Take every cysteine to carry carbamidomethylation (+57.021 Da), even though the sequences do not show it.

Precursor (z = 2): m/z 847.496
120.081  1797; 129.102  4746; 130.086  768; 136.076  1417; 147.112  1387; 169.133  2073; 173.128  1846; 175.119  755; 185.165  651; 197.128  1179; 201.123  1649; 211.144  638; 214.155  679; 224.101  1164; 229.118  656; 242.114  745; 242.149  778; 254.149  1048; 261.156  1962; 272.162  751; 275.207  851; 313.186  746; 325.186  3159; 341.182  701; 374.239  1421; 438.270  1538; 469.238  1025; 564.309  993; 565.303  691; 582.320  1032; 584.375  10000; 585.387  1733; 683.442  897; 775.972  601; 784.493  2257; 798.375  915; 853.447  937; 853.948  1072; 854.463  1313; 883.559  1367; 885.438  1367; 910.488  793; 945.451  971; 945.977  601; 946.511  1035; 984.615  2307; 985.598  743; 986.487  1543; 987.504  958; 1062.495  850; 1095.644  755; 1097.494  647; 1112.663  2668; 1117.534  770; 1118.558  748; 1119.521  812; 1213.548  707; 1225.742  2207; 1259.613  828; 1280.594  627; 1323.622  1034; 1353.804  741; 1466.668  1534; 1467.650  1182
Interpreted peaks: 147.112 y1, 261.156 y2, 374.239 y3, 584.375 y5, 683.442 y6, 784.493 y7, 883.559 y8, 984.615 y9, 1112.663 y10, 1225.742 y11, 1353.804 y12, 242.114 b3, 341.182 b4, 469.238 b5, 582.320 b6, 910.488 b9, 129.102 y1-18, 130.086 y1-17, 1095.644 y10-17, 224.101 b3-18, 564.309 b6-18, 565.303 b6-17, 313.186 a4, 169.133 int(PV-28), 197.128 int(PV), 211.144 int(PI), 214.155 int(QL-28), 242.149 int(QL), 325.186 int(PVQ)
Peptide call: GSPVQLQTVTVPIINK
Est. probability: 0.99
Lower-ranked matches: none close
Mods: none
Molecular formula: C76H132N20O23
Theoretical neutral mass: 1692.9774 Da
Share of listed intensity explained: 58%
Bonds covered: 12 of 15
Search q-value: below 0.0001
From protein: trypsin (A0A7M7G1T3)
Residues: 157-172
Species: Nasonia vitripennis
Apparently also in the isolation window: LSTDSFFFKGEYMTGDQFYKK (3+), giving 201.123 b2, 275.207 y2, 438.270 y3, 885.438 y7, 986.487 y8, 1117.534 y9, 1280.594 y10

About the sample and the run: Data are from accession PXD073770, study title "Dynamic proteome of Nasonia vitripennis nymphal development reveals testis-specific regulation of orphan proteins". This one is from Nasonia vitripennis. Digestion: trypsin. Instrument for these spectra: Q Exactive HF.